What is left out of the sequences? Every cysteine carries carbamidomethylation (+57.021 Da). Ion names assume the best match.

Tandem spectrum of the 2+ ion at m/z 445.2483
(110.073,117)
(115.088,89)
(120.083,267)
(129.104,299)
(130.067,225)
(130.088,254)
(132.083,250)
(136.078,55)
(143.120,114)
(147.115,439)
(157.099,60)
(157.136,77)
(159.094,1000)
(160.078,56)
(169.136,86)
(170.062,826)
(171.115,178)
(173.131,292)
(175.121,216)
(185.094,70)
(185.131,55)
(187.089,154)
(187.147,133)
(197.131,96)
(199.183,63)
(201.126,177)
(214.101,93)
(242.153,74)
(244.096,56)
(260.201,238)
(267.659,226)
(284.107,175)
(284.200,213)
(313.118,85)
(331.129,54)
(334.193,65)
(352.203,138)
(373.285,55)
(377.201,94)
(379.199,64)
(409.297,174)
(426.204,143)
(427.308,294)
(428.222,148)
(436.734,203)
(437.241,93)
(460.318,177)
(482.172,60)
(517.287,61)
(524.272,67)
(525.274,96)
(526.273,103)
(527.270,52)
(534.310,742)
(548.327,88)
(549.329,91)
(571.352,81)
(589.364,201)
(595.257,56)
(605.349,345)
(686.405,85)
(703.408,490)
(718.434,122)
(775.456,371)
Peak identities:
- y1, 147.12
- y2, 260.20
- y3, 373.29
- y4, 460.32
- y5, 589.36
- y6, 703.41
- y1-H2O, 129.10
- y1-NH3, 130.09
- y5-H2O, 571.35
- b2-NH3, 284.11
- precursor-NH3²⁺, 436.73
- int. NES-H2O, 313.12
- int. NES, 331.13
- Imm-W, 159.09
Potential peptides:
1. WNESLLK - firm, 99%
Calculated monoisotopic mass: 888.4705 Da | Explained intensity: 32% | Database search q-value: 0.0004 | From protein: NAD(P)H-binding protein (RAK27_14180, A0AAW9K5F4) | Location: 115-121 | Species: Carnobacterium maltaromaticum | Order not fixed by the main ion series: none

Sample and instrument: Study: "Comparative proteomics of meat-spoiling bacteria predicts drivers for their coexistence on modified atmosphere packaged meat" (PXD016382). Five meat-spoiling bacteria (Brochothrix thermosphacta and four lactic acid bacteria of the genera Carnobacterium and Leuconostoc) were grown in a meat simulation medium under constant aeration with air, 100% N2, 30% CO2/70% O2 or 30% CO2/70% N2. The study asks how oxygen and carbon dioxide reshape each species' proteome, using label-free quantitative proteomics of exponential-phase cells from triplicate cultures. Sample details: material: bacterial cells; medium: meat simulation medium; time: exponential growth phase. Digested with trypsin. The peptide ions were fragmented by HCD; the mass spectrometer was Q Exactive HF-X.